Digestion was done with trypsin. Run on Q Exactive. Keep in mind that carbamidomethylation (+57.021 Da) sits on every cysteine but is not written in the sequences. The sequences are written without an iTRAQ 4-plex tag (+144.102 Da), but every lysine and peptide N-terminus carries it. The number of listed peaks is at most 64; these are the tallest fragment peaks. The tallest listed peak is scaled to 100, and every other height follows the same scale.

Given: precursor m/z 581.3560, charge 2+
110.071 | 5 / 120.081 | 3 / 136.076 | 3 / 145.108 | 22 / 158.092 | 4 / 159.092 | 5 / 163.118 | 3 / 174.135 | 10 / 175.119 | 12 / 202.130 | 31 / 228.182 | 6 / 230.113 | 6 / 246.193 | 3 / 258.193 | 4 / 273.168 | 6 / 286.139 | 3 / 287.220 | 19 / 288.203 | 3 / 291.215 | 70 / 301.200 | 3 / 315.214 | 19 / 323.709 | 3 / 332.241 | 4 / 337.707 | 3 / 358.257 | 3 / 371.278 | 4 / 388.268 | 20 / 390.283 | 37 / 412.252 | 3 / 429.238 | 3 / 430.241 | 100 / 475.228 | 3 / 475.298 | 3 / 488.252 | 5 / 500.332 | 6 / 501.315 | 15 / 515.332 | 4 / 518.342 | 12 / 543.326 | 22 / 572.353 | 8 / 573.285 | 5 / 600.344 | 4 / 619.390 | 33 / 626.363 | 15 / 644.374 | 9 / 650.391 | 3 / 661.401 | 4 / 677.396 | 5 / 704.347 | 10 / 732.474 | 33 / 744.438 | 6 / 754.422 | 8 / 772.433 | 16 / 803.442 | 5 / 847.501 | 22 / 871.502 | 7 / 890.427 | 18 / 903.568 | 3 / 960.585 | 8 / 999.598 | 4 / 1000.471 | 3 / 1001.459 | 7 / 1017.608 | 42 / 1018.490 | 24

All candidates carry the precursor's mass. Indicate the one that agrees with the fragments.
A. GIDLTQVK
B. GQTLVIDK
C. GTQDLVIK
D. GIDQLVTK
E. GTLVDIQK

The answer is A. Matched b and y ion counts: 14 for A, 4 for B, 4 for C, 8 for D and 5 for E.

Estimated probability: 0.99
Peak identities:
- y1, 291.22
- y2, 390.28
- y3, 518.34
- y4, 619.39
- y5, 732.47
- y6, 847.50
- y7, 960.59
- b1, 202.13
- b2, 315.21
- b3, 430.24
- b4, 543.33
- b5, 644.37
- b6, 772.43
- b7, 871.50
- y3-H2O, 500.33
- y3-NH3, 501.32
- b5-H2O, 626.36
- b6-H2O, 754.42
- a1, 174.14
- a2, 287.22
- a4, 515.33
- a6, 744.44
- precursor-H2O++, 572.35
- TQ internal, 230.11
- tag ion, 145.11